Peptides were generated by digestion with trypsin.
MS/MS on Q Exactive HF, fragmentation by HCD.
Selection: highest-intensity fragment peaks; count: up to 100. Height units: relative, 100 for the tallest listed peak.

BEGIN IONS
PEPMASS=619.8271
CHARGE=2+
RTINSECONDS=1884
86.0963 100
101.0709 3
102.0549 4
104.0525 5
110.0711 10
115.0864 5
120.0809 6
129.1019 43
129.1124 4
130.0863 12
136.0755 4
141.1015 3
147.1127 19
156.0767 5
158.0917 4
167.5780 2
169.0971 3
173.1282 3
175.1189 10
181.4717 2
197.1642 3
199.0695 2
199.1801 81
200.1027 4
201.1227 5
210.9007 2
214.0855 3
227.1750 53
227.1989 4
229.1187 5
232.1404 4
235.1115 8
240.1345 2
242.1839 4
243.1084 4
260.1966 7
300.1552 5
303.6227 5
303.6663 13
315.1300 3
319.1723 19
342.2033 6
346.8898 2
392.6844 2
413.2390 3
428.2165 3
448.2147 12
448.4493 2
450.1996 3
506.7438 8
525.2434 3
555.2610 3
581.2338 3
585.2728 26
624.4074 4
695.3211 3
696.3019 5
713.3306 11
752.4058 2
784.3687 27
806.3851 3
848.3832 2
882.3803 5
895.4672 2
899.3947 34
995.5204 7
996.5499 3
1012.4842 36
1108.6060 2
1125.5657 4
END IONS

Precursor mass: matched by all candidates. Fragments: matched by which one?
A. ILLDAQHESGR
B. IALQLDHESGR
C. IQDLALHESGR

The answer is ILLDAQHESGR, option A. How many b and y ions match? 14 for A, 6 for B and 6 for C.

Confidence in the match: very high
Matched peaks: 86.10 (immonium L/I), 199.18 (a2), 227.18 (b2), 1012.48 (y9), 899.39 (y8), 784.37 (y7), 585.27 (y5), 319.17 (y3), 448.21 (y4), 713.33 (y6), 110.07 (immonium H), 175.12 (y1), 506.74 (y9^2+), 342.20 (internal-LLD), 229.12 (internal-LD), 696.30 (y6-NH3), 201.12 (internal-LD-CO), 300.16 (internal-LDA), 158.09 (y1-NH3), 102.05 (immonium E), 200.10 (internal-AQ), 129.11 (immonium R), 1125.57 (y10), 232.14 (y2), 101.07 (immonium Q), 450.20 (y8^2+), 695.32 (y6-H2O), 413.24 (internal-LLDA), 428.22 (internal-LDAQ), 315.13 (internal-DAQ), 392.68 (y7^2+)